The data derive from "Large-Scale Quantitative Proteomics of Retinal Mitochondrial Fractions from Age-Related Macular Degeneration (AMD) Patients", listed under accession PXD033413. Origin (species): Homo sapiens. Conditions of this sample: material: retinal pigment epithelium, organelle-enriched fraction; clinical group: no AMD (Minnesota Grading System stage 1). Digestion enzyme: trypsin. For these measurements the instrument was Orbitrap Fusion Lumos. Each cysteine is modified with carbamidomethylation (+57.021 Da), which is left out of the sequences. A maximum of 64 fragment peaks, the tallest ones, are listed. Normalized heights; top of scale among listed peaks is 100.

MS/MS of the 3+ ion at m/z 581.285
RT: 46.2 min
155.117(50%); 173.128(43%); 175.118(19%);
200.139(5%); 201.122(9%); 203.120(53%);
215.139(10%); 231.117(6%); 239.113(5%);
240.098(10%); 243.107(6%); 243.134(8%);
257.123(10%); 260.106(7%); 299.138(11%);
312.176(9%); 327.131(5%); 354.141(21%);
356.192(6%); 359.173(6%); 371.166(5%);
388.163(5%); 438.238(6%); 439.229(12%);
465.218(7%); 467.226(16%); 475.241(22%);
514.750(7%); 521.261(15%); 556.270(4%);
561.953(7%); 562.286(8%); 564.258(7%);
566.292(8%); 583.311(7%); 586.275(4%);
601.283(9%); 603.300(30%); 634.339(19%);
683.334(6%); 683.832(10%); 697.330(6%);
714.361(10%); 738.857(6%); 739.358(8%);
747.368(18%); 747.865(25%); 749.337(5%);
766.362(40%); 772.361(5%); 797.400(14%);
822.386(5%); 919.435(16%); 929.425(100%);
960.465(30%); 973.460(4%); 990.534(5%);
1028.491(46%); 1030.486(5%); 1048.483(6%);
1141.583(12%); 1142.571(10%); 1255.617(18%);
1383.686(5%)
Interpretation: VMQQNLVYYQYHR (99%)
Modified residues: none | Calculated mass: 1740.8406 Da | Share of listed intensity explained: 55% | Protein: Cartilage-associated protein (CRTAP, O75718) | Order not shown by the fragments: V1-M2
Peak labels:
  929.425 y6
  203.120 a2
  1028.491 y7
  766.362 y5
  603.300 y4
  747.865 y11-17^2
  475.241 y3
  175.118 y1
  1255.617 y9
  1141.583 y8
  299.138 internal YY-28
  257.123 internal QQ
  714.361 b6
  683.832 y10-17^2
  601.283 b5
  312.176 y2
  514.750 y7^2
  465.218 y6^2
  260.106 internal MQ
  359.173 b3
  356.192 internal QNL
  243.107 internal QN
  697.330 b6-17
  231.117 b2
  371.166 internal QQN
  388.163 internal MQQ
  1383.686 y10
  327.131 internal YY
  749.337 y5-17
  586.275 y4-17